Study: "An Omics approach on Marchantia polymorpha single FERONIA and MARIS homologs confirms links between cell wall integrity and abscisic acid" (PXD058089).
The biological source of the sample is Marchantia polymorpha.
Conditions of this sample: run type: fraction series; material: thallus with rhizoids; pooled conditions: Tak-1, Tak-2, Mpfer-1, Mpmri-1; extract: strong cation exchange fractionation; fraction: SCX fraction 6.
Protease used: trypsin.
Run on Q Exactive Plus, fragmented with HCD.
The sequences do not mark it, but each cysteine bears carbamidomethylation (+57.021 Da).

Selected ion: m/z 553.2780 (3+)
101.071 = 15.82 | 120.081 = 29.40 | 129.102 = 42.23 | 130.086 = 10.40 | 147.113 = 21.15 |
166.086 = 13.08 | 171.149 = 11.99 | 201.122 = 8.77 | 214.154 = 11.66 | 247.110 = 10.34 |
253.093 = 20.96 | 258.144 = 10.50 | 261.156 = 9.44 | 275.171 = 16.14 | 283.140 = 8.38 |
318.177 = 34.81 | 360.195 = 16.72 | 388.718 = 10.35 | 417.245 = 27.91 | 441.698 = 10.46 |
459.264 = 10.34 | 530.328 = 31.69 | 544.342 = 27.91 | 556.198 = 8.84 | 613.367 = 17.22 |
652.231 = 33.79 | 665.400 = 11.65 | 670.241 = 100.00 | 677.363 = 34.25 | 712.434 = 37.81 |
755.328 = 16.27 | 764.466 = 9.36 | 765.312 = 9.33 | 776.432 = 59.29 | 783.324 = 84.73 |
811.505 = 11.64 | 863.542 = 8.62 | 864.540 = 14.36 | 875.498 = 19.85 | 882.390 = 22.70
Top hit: DHTDSNIVVM(+15.99)LVGNK
Confidence in the match: 99%
PTMs: oxidation on M10
Monoisotopic mass: 1656.8141 Da
Precursor mass error: -1.2 ppm
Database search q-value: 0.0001
Annotation:
101.071 = 15.82 = ? | 120.081 = 29.40 = ? | 129.102 = 42.23 = y1-H2O | 130.086 = 10.40 = y1-NH3 | 147.113 = 21.15 = y1 |
166.086 = 13.08 = ? | 171.149 = 11.99 = ? | 201.122 = 8.77 = ? | 214.154 = 11.66 = ? | 247.110 = 10.34 = int. VM(+15.99) |
253.093 = 20.96 = b2 | 258.144 = 10.50 = ? | 261.156 = 9.44 = y2 | 275.171 = 16.14 = ? | 283.140 = 8.38 = ? |
318.177 = 34.81 = y3 | 360.195 = 16.72 = int. VM(+15.99)L | 388.718 = 10.35 = y7 2+ | 417.245 = 27.91 = y4 | 441.698 = 10.46 = b8 2+ |
459.264 = 10.34 = int. IVVM(+15.99) | 530.328 = 31.69 = y5 | 544.342 = 27.91 = ? | 556.198 = 8.84 = b5 | 613.367 = 17.22 = y6-CH4SO |
652.231 = 33.79 = b6-H2O | 665.400 = 11.65 = ? | 670.241 = 100.00 = b6 | 677.363 = 34.25 = y6 | 712.434 = 37.81 = y7-CH4SO |
755.328 = 16.27 = a7 | 764.466 = 9.36 = ? | 765.312 = 9.33 = b7-H2O | 776.432 = 59.29 = y7 | 783.324 = 84.73 = b7 |
811.505 = 11.64 = y8-CH4SO | 863.542 = 8.62 = ? | 864.540 = 14.36 = ? | 875.498 = 19.85 = y8 | 882.390 = 22.70 = b8